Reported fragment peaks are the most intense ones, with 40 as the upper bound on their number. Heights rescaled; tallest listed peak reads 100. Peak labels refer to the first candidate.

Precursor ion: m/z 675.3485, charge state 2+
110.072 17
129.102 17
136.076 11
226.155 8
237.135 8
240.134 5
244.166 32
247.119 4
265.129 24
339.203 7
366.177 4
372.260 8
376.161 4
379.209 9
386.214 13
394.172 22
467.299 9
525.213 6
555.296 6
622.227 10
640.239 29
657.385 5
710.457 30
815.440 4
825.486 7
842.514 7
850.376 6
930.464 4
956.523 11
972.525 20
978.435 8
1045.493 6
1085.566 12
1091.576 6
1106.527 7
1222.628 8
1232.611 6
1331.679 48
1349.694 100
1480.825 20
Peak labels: imm H = 110.072 | y(1)-H2O = 129.102 | y(2)-H2O = 226.155 | a(2) = 237.135 | y(2) = 244.166 | b(2)-H2O = 247.119 | b(2) = 265.129 | int. PLQ = 339.203 | a(3) = 366.177 | y(3) = 372.260 | b(3)-H2O = 376.161 | b(3) = 394.172 | int. PLQK = 467.299 | b(4) = 525.213 | b(5)-H2O = 622.227 | b(5) = 640.239 | y(6) = 710.457 | y(7) = 825.486 | b(7) = 850.376 | y(8) = 956.523 | b(8) = 978.435 | y(9) = 1085.566 | b(9) = 1106.527 | y(10) = 1222.628 | precursor = 1349.694
Candidates, best first:
* [Formyl]-VHEMDPLQKPK (likely, 80%)

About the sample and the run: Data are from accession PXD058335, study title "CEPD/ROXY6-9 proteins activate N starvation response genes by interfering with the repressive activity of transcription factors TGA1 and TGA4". The sample analysed here came from Arabidopsis thaliana. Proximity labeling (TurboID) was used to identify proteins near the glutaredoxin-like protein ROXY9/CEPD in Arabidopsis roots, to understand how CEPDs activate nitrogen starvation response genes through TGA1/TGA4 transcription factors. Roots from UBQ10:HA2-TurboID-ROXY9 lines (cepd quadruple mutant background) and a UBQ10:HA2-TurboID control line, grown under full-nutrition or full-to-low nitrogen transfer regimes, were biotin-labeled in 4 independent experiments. Sample conditions: strain: Col-0; material: root; treatment: biotin 150 µM, 1 h; extract: streptavidin pull-down of biotinylated proteins. The enzyme used for digestion was trypsin. Which instrument? Q Exactive HF. These are deconvoluted peaks, so an ion of higher charge, the precursor included, can appear at its 1+ m/z.